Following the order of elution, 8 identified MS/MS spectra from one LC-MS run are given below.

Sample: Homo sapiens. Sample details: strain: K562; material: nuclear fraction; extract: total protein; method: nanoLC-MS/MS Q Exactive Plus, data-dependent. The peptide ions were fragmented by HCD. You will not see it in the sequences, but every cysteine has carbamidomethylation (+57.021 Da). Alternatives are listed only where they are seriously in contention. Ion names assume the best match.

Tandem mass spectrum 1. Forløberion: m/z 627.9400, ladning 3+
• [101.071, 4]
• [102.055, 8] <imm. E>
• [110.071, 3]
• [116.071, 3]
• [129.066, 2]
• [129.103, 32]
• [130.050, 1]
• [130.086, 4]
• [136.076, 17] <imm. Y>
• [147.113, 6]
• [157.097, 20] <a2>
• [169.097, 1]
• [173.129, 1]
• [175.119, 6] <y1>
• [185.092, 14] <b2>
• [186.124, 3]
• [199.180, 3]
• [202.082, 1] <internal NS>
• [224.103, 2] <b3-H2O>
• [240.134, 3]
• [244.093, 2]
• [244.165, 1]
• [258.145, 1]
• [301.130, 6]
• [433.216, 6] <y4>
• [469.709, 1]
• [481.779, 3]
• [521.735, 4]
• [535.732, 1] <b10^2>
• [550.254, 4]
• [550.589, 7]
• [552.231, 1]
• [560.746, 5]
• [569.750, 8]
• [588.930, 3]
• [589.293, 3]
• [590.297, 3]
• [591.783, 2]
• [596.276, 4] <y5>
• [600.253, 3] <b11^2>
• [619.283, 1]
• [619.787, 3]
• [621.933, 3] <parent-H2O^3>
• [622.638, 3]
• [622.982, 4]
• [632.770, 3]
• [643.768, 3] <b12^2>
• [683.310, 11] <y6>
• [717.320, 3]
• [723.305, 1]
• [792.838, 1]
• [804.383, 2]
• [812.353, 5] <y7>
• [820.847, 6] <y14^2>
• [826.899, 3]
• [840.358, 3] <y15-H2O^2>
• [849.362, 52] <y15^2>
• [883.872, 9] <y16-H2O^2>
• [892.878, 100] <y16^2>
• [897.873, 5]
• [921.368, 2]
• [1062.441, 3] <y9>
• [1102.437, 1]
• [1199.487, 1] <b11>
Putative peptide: PSGGSYRDSYESYGNSR - 99%
PTMs: none
Formula: C78H112N24O31
Backbone bonds with an ion: 9 of 16

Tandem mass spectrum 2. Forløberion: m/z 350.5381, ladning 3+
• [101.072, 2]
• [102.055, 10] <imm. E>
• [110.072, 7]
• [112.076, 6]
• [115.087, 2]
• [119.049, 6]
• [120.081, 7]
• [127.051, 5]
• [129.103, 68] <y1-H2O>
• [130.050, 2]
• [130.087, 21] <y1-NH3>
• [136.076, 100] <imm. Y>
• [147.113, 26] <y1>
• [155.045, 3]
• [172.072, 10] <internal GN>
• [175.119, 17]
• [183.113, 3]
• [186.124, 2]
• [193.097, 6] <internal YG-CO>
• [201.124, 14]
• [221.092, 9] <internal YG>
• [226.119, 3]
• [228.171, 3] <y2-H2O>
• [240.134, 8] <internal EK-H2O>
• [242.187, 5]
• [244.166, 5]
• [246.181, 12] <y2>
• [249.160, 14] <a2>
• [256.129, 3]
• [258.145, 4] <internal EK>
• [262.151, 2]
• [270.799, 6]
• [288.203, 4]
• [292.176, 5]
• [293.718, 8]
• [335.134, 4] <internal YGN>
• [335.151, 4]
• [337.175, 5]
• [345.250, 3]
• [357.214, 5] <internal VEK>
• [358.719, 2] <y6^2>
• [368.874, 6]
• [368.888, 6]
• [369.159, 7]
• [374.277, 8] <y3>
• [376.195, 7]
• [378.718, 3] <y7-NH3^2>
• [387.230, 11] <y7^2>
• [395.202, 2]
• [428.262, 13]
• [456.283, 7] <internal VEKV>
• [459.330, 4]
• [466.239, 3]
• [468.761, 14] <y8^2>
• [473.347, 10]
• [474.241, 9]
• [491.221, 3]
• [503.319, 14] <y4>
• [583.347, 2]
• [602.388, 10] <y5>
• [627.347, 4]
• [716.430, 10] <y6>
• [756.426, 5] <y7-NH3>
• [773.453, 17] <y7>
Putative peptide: LYGNVEKVK - 99%
PTMs: none
Formula: C48H80N12O14
Backbone bonds with an ion: 8 of 8
Protein: Heterogeneous nuclear ribonucleoprotein L (HNRNPL, P14866)
Location: 405-413

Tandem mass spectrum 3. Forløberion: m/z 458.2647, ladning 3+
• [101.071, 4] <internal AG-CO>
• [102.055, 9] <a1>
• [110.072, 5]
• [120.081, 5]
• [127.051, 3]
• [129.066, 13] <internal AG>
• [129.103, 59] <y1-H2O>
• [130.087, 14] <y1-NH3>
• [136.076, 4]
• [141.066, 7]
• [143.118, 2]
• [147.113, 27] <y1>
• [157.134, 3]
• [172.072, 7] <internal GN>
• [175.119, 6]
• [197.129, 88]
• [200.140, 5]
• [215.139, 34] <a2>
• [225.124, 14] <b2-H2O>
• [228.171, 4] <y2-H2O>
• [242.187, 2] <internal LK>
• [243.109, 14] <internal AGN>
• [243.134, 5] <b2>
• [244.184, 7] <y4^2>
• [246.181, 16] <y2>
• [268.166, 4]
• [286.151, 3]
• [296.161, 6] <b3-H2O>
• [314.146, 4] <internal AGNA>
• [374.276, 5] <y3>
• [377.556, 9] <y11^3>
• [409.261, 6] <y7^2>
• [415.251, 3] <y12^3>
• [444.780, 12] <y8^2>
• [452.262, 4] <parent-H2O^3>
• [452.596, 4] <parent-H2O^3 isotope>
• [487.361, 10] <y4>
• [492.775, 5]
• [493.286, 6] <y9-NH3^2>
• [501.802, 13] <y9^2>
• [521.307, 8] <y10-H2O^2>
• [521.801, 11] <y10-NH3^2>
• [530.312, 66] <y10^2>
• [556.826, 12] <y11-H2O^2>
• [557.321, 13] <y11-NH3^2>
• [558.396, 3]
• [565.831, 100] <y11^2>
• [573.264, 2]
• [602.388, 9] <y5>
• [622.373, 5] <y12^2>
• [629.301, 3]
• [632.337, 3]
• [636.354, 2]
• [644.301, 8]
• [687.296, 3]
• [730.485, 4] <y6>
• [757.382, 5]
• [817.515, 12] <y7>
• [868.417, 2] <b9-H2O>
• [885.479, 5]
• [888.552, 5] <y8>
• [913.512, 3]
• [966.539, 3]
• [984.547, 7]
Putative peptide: ELAGNASKDLKVK - 99%
PTMs: none
Formula: C59H105N17O20
Backbone bonds with an ion: 12 of 12

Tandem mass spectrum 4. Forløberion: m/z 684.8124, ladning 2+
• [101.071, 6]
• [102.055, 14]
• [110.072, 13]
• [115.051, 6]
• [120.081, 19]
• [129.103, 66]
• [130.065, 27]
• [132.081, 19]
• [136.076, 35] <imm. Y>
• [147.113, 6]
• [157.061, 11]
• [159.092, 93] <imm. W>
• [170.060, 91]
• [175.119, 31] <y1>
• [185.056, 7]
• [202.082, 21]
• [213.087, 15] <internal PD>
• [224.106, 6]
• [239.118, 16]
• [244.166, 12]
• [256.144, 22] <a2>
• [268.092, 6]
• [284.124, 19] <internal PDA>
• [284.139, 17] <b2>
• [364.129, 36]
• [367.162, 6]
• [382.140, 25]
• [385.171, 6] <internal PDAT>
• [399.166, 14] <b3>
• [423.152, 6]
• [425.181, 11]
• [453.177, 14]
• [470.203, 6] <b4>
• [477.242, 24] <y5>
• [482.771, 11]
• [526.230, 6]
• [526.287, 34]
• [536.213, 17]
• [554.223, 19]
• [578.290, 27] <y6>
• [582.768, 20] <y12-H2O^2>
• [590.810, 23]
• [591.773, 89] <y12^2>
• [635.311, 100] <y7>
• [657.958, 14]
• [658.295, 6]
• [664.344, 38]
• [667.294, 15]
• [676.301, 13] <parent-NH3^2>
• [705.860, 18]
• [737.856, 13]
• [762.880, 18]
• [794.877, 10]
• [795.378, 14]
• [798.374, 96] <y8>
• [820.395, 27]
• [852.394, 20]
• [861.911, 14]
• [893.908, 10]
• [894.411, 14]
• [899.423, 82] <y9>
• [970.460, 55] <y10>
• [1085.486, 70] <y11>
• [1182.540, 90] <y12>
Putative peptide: WPDATYGTGSASR - 99%
PTMs: none
Formula: C59H85N17O21
Backbone bonds with an ion: 9 of 12
Protein: Thyroid hormone receptor-associated protein 3 (THRAP3, Q9Y2W1)
Location: 223-235

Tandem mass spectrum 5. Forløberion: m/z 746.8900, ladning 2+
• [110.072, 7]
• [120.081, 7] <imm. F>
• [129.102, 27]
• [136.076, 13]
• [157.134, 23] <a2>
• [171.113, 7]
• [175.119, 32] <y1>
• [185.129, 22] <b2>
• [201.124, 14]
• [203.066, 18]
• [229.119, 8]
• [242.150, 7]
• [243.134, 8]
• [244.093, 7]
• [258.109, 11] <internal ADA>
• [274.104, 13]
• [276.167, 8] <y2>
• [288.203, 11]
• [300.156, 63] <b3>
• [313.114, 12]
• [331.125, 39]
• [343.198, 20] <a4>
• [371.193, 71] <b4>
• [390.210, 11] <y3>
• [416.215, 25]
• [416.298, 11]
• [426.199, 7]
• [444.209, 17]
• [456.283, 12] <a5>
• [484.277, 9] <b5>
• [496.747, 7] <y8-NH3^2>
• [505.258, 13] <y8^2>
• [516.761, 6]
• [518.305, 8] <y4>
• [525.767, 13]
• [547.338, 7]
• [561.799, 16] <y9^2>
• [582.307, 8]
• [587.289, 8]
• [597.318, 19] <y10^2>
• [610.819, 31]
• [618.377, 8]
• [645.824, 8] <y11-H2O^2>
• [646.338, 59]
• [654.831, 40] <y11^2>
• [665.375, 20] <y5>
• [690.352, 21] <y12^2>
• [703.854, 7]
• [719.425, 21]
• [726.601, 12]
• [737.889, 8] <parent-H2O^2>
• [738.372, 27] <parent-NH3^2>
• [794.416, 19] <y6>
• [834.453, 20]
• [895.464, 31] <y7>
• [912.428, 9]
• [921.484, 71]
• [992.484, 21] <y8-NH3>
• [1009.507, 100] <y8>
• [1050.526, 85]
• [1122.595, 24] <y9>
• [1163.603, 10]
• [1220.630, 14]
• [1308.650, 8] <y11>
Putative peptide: LADAINTEFKNTR - 99%
PTMs: none
Formula: C64H105N19O22
Backbone bonds with an ion: 12 of 12
Protein: Vimentin (VIM, P08670)
Location: 88-100

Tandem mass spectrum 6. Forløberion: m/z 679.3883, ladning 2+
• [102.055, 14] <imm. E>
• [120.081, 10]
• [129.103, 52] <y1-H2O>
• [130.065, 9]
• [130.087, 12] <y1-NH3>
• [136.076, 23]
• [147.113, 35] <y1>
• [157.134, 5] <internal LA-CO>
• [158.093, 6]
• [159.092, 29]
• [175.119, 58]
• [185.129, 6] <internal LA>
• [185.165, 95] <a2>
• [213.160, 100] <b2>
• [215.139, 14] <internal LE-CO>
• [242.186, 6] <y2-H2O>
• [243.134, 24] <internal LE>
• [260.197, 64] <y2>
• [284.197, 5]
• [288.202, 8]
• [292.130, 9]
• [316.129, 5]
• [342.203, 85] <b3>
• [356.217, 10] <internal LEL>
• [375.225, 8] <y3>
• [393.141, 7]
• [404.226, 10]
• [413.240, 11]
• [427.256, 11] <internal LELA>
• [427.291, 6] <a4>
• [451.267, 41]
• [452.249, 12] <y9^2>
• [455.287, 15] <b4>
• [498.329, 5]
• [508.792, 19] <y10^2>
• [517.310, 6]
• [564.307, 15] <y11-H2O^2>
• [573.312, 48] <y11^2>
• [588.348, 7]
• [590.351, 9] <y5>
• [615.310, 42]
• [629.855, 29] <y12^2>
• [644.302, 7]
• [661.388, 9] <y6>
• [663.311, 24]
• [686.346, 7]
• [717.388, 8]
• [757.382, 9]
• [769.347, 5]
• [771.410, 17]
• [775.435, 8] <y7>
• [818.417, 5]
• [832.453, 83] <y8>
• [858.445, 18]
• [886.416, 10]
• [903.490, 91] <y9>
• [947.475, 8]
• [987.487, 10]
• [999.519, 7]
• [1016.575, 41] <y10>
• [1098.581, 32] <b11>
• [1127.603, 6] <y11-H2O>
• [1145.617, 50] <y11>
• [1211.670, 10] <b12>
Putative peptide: VLELAGNASKDLK - 99%
PTMs: none
Formula: C59H104N16O20
Backbone bonds with an ion: 11 of 12

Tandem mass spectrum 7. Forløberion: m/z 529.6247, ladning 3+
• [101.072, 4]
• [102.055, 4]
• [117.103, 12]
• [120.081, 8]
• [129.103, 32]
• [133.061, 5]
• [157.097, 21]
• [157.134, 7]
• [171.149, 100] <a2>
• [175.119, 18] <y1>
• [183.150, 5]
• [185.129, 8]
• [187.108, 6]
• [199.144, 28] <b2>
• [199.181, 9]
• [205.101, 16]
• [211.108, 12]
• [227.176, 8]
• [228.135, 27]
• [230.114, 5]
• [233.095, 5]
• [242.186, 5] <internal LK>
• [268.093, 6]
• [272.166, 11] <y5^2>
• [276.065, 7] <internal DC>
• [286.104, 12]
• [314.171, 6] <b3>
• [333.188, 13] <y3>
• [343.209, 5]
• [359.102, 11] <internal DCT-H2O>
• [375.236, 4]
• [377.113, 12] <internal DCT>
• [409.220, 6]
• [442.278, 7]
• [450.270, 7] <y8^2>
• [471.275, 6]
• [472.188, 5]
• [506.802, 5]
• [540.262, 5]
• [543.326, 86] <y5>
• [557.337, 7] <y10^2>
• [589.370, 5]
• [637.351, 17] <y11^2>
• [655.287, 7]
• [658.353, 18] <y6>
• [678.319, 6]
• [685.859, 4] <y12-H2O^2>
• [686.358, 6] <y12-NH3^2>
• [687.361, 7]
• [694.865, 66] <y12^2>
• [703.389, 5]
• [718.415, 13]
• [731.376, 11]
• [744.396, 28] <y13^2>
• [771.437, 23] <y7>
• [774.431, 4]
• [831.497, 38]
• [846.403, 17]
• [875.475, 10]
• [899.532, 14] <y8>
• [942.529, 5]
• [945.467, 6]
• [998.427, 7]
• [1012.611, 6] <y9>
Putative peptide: VVDCTLKLDPITGR - 99%
PTMs: only the fixed ones
Formula: C68H119N19O22S
Backbone bonds with an ion: 11 of 13
Protein: Heterogeneous nuclear ribonucleoprotein D0 (HNRNPD, Q14103)
Location: 123-136

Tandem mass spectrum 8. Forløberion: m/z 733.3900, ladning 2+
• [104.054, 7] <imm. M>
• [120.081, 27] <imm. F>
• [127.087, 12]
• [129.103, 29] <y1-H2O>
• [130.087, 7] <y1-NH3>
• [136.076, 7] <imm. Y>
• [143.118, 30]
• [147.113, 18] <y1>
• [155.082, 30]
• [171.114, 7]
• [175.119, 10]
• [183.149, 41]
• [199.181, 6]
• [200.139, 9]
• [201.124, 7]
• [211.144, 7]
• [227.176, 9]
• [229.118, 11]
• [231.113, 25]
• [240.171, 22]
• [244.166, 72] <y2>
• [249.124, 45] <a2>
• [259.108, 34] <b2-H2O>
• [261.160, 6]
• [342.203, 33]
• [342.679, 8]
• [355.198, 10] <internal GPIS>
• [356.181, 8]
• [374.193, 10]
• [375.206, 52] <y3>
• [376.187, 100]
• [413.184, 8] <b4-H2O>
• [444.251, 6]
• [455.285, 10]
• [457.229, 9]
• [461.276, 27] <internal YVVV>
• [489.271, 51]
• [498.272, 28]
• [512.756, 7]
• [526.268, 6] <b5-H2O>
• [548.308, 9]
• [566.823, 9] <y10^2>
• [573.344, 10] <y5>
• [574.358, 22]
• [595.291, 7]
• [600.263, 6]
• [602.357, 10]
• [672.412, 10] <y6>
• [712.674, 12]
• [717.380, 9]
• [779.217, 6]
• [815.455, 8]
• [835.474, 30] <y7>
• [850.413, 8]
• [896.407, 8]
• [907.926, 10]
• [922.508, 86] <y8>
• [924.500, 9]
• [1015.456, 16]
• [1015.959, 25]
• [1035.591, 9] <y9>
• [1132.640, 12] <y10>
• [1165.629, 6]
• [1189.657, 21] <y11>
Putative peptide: EFGPISYVVVMPK - 99%
PTMs: none
Formula: C70H108N14O18S
Backbone bonds with an ion: 10 of 12
Protein: Heterogeneous nuclear ribonucleoprotein L (HNRNPL, P14866)
Location: 124-136